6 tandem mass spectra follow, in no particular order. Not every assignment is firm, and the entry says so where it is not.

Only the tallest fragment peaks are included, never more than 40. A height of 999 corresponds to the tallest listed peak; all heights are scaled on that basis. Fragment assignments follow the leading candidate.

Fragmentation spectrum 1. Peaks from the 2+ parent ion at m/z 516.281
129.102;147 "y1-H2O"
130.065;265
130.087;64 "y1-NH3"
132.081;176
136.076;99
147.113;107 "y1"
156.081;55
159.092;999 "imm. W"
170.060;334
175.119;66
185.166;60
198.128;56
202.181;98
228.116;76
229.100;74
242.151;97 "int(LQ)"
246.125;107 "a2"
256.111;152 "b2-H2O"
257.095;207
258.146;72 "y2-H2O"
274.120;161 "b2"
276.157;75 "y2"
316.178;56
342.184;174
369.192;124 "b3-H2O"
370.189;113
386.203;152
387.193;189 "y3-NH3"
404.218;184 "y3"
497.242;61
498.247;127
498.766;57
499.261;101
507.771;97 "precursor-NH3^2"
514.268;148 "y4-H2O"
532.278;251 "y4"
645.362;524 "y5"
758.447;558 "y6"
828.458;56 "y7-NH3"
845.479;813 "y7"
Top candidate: WSLLQQQ[Deamidated]K
Confidence: high, 98%
Modifications: deamidation on Q7
Matched intensity: 67%
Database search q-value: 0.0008
Neutral mass: 1030.547 Da

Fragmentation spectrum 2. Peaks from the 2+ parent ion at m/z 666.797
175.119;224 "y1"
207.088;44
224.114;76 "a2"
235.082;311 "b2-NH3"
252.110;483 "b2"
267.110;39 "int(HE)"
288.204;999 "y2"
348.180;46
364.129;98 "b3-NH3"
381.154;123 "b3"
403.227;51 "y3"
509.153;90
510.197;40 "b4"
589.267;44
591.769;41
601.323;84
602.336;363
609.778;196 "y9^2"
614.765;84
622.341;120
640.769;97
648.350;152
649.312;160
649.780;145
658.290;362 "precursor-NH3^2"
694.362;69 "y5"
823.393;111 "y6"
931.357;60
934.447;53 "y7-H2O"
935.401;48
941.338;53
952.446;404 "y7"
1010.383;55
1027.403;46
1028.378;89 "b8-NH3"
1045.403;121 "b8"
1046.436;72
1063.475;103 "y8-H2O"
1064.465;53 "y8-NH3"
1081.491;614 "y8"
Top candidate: NHEEEM[Dioxidation]KDLR
Confidence: fairly high, 85%
Modifications: dioxidation on M6
Matched intensity: 72%
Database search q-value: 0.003
Neutral mass: 1331.579 Da

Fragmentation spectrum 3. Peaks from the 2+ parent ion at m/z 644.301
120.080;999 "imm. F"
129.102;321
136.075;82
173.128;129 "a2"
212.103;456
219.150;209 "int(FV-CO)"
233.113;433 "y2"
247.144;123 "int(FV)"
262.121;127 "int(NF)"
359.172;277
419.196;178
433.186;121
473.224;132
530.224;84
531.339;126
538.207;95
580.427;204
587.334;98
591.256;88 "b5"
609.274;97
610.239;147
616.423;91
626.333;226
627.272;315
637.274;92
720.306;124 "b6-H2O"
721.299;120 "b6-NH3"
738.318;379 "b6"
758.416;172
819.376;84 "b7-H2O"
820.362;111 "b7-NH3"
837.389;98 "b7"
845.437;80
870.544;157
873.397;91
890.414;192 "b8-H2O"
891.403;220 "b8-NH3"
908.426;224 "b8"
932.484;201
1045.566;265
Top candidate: TVM[Oxidation]ENFVAFVD
Confidence: high, 99%
Modifications: oxidation on M3
Matched intensity: 47%
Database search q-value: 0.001
Neutral mass: 1286.587 Da
Cleavage: one end was not made by the enzyme

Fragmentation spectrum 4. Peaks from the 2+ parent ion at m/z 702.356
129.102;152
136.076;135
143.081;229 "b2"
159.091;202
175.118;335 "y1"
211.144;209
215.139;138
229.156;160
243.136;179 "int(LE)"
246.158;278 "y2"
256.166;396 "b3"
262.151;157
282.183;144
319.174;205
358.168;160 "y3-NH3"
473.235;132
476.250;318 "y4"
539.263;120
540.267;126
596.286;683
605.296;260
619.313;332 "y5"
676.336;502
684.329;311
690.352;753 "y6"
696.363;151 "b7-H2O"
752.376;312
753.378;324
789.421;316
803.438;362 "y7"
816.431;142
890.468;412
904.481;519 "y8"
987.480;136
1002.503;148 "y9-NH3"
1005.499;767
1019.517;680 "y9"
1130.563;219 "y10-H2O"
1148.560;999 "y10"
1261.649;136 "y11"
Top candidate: AALEDTLAE[Methyl]TEAR
Confidence: low, 45%
Other possibilities: AALE[Methyl]DTLAETEAR (low, 40%)
The peaks do not settle the modification site.
Neutral mass: 1402.697 Da

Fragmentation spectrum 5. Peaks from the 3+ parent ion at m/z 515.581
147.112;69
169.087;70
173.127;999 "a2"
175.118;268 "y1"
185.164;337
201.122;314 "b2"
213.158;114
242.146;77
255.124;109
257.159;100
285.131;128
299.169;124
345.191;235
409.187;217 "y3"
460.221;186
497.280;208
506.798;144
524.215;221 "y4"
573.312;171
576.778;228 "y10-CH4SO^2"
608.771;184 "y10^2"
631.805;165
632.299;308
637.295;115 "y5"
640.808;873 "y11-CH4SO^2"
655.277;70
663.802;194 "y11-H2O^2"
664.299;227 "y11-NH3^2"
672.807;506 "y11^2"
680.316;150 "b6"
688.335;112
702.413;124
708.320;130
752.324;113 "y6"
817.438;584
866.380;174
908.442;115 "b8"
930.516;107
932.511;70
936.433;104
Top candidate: TVQSLEIDLDSM[Oxidation]R with a sodium ion in place of a proton (+21.982 Da); the site is not settled
Confidence: fairly high, 90%
Neutral mass: 1543.721 Da

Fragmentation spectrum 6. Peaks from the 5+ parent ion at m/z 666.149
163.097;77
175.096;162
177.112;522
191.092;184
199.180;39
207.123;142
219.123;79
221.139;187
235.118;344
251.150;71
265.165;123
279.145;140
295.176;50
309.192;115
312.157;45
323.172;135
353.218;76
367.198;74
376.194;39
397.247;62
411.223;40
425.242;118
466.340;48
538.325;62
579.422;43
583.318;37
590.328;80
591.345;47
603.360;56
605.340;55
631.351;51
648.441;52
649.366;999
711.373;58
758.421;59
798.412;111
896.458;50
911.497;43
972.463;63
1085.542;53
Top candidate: no reliable match
Neutral mass: 3325.709 Da

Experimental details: In terms of species, the sample is from Homo sapiens. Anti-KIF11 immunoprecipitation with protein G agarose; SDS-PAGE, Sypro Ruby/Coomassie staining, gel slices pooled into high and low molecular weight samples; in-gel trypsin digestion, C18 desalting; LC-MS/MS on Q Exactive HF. Conditions of this sample: strain: Caco2; material: cell lysate immunoprecipitate. The protease used was trypsin. MS instrument: Q Exactive HF | fragmentation: HCD.